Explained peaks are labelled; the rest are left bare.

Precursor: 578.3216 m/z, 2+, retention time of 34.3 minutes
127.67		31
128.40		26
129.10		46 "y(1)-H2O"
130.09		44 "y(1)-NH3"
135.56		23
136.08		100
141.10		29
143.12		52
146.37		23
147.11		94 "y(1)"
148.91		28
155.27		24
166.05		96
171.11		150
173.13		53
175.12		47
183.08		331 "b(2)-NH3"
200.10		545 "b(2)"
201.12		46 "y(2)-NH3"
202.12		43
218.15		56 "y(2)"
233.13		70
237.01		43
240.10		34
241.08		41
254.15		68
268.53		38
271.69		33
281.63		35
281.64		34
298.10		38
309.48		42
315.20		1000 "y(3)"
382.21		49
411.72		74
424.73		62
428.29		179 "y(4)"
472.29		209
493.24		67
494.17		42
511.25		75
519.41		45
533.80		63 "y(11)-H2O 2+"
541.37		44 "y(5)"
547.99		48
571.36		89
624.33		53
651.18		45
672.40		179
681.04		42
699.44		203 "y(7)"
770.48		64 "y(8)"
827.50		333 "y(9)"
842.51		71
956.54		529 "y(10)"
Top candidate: AQEGAGTLLPAK - very strong
Theoretical neutral mass: 1154.6295 Da; Precursor error: -0.8 ppm; Intensity explained: 60%; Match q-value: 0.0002; From protein: Carbamoyl phosphate synthase large chain (carB, A0A2K8UCS8); Residues: 930-941; Order not shown by the fragments: A1-Q2, G6-T7

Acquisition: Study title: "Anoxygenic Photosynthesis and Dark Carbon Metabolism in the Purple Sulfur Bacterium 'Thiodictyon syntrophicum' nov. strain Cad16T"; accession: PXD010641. Material from Candidatus Thiodictyon syntrophicum str. Cad16 was analysed. Cell pellets lysed in sodium deoxycholate, sonicated, digested with iST kit; nanoLC C18 column, Q Exactive DDA, label-free quantification with MaxQuant. Recorded for this sample: strain: Cad16T; genome: GCA_002813775.1; material: cells from in situ dialysis bag culture; medium: autotrophic Pfennig's medium II; setting: Lake Cadagno chemocline, in situ. Enzymatic digestion was performed using trypsin. Setup: Q Exactive, HCD.